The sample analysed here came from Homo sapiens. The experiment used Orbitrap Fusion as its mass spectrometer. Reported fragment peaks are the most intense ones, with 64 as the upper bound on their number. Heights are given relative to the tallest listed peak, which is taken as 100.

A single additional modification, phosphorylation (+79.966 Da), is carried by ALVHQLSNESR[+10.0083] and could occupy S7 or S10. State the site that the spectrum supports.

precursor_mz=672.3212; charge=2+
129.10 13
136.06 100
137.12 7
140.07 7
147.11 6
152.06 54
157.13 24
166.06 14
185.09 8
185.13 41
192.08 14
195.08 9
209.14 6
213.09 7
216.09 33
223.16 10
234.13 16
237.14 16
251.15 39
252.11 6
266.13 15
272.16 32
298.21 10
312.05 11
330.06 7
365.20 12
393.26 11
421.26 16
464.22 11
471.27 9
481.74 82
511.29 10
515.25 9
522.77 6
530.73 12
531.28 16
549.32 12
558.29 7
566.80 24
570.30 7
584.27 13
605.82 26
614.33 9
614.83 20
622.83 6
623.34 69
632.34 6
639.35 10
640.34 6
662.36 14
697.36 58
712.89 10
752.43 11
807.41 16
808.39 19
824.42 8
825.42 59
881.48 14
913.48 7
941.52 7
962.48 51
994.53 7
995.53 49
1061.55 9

There is a fit between y2 at 272.16 and y4 at 515.25 and S7, and none between y2 at 272.16 and y4 at 515.25 and S10. The position is S7, as in ALVHQLS[+79.9663]NESR[+10.0083].

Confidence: high, 99%
Matched peaks: a2 at 157.13; b2 at 185.13; internal-VH-CO at 209.14; internal-VH at 237.14; internal-HQ at 266.13; y2 at 272.16; internal-VHQ at 365.20; a4 at 393.26; b4 at 421.26; y8-H3PO4(2+) at 481.74; y4 at 515.25; y8(2+) at 530.73; b10-H3PO4(2+) at 531.28; b5 at 549.32; y5-H3PO4 at 584.27; p-H3PO4(2+) at 623.34; y6-H3PO4 at 697.36; y7-H3PO4 at 825.42; y8-H3PO4 at 962.48; b10-H3PO4 at 1061.55